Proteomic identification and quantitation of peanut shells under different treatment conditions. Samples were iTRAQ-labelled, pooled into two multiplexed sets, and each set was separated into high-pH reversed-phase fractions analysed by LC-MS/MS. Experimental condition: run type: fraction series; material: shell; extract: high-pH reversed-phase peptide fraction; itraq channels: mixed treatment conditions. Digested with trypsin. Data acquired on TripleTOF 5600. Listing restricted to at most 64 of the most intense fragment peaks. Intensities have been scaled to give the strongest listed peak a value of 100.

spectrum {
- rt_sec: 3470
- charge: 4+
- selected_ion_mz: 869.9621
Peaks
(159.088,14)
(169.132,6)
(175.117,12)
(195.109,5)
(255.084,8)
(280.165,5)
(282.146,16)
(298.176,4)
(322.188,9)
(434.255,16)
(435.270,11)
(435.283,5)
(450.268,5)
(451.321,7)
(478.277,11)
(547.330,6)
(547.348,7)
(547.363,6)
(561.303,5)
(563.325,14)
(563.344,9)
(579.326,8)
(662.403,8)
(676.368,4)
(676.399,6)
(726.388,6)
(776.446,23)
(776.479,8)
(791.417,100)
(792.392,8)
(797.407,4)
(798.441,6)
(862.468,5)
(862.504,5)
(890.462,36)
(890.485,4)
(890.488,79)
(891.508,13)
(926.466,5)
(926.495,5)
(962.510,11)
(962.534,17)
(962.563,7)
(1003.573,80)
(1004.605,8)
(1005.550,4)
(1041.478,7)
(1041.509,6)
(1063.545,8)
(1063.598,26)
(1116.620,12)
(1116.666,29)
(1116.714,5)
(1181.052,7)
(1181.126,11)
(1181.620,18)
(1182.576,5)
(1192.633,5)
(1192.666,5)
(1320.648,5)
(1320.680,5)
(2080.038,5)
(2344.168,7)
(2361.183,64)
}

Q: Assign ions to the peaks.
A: 175.117 y1 | 322.188 y2 | 435.270 y3 | 563.325 y4 | 662.403 y5 | 776.446 y6 | 962.510 y7 | 1192.633 y9 | 1320.680 y10 | 2080.038 y17 | 2361.183 y20 | 434.255 b1 | 547.348 b2 | 676.368 b3 | 791.417 b4 | 890.485 b5 | 1003.573 b6 | 1116.666 b7 | 2344.168 y20-NH3 | 282.146 internal-PPS | 298.176 internal-PVT

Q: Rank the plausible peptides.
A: (+304.21)-ELEDVIIPPSPVTFAEDQETWNVQLFR
Assignment confidence: confident
Competing matches: nothing close